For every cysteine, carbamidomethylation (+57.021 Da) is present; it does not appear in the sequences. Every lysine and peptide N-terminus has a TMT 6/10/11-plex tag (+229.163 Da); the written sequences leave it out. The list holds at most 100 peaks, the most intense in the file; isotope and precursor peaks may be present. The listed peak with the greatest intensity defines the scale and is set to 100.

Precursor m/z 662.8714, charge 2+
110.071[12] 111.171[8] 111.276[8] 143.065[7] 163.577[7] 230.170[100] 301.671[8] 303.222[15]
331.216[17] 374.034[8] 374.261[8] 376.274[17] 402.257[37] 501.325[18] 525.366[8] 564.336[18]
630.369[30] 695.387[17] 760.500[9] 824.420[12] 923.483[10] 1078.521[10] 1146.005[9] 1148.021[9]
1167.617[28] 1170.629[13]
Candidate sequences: {"TAVEMGMK": "99%"}
Bonds covered: 6 of 7 | Protein: Serine/threonine-protein kinase RIO2 (RIOK2, Q9BVS4) | Taxon: Homo sapiens | Peptide ends: one end was not made by the enzyme
Annotation: 230.170 = tag ion, 303.222 = a1, 331.216 = b1, 374.261 = a2, 376.274 = y1, 402.257 = b2, 501.325 = b3, 564.336 = y3, 630.369 = b4, 695.387 = y4, 824.420 = y5, 923.483 = y6

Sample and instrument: organism=Homo sapiens. Proteins were cut into peptides with trypsin.